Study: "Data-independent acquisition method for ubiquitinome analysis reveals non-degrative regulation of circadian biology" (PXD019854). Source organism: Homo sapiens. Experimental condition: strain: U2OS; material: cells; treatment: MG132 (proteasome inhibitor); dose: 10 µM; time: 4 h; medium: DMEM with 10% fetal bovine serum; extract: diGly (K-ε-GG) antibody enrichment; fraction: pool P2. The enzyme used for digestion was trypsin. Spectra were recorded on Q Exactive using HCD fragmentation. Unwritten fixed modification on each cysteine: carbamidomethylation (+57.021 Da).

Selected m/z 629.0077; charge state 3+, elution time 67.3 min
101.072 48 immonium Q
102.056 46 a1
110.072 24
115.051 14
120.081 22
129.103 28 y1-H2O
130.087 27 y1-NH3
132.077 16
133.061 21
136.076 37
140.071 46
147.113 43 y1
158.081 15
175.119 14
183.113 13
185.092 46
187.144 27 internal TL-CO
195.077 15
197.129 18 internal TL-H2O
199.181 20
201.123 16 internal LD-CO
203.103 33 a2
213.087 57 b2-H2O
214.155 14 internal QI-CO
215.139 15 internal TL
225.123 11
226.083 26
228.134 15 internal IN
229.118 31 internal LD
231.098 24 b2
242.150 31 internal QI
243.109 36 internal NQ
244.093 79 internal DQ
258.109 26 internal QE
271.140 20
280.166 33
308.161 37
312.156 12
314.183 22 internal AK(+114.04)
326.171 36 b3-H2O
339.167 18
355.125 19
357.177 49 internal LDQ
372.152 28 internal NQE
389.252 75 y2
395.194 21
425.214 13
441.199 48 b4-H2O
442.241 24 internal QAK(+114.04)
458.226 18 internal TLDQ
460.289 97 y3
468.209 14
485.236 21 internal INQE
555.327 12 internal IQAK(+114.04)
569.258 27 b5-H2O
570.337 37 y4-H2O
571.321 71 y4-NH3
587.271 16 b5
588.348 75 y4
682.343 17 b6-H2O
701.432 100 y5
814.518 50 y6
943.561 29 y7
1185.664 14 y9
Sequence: ETLDQINQELIQAK(+114.04)K (0.99)
Mods: a diglycine remnant of ubiquitin on K14
Elemental formula: C80H137N23O29
Calculated monoisotopic mass: 1883.9953 Da
Precursor error: +3.2 ppm
Backbone bonds with an ion: 10 of 14
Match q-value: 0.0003
Protein match: E3 ubiquitin-protein ligase RNF213 (RNF213, Q63HN8)
Location: 1391-1405
Measured neutral mass: 1884.001 Da
Order taken from the database: E1-T2, L3-Q5, N7-Q8